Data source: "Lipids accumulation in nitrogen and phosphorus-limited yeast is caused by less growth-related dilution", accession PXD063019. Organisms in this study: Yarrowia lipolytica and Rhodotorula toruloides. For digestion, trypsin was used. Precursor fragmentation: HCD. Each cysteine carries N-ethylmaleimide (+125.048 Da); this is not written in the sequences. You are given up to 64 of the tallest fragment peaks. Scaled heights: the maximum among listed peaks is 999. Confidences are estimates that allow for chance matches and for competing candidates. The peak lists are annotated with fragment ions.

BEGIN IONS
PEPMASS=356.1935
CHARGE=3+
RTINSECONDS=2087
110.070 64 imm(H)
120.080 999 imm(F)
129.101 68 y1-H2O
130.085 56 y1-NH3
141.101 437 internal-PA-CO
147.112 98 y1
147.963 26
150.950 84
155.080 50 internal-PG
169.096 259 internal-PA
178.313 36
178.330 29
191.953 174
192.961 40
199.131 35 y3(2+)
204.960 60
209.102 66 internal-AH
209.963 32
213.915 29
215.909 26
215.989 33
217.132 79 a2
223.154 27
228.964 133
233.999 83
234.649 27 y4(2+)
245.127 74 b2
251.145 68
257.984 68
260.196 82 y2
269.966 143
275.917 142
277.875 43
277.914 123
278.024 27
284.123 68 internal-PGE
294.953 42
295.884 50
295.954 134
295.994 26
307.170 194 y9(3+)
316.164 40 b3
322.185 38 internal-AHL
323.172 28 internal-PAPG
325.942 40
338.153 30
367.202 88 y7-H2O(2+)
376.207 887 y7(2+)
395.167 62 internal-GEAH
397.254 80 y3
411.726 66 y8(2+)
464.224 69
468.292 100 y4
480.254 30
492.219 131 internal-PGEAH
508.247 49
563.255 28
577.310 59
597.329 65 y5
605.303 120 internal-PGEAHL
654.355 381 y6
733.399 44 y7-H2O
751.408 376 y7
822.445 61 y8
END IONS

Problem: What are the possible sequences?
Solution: FPAPGEAHLK [confident, 99%]